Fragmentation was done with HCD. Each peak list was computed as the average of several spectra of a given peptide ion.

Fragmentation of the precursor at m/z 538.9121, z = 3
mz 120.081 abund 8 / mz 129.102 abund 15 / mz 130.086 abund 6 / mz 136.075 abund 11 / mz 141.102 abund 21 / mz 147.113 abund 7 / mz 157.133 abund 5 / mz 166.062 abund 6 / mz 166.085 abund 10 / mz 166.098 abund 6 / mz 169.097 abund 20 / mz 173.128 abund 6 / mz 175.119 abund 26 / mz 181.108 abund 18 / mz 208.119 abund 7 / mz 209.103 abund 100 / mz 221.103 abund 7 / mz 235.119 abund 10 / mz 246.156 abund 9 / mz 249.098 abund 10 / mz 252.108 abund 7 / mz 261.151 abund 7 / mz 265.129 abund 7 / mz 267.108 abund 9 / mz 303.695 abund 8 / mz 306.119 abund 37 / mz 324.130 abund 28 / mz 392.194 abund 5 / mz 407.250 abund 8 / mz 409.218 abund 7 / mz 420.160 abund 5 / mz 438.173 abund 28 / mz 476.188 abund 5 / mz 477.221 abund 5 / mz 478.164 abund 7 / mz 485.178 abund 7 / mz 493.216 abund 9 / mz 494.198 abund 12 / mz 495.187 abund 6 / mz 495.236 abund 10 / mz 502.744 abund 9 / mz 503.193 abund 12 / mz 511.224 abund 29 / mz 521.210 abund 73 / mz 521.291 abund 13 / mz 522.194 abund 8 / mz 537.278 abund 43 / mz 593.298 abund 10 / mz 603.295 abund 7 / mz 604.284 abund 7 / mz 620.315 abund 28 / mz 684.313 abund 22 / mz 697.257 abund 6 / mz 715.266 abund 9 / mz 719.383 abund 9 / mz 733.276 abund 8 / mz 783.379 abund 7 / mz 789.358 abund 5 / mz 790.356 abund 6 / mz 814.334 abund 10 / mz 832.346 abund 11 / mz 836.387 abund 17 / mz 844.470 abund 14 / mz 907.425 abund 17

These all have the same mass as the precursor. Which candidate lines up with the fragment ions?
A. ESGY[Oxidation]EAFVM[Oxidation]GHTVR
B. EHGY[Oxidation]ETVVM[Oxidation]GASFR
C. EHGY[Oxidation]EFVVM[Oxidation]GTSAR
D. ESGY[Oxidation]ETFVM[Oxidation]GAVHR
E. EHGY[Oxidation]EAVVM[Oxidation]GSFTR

Option: B; peptide: EHGY[Oxidation]ETVVM[Oxidation]GASFR.

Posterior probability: 0.99
Assigned peaks:
537.278 y5
306.119 b3-H2O
620.315 y6-CH4SO
324.130 b3
175.119 y1
684.313 y6
503.193 b4
136.075 imm Y
832.346 b7
249.098 b2-H2O
814.334 b7-H2O
715.266 b6-H2O
719.383 y7-CH4SO
267.108 b2
733.276 b6
120.081 imm F
485.178 b4-H2O
409.218 y3
783.379 y7
392.194 y7++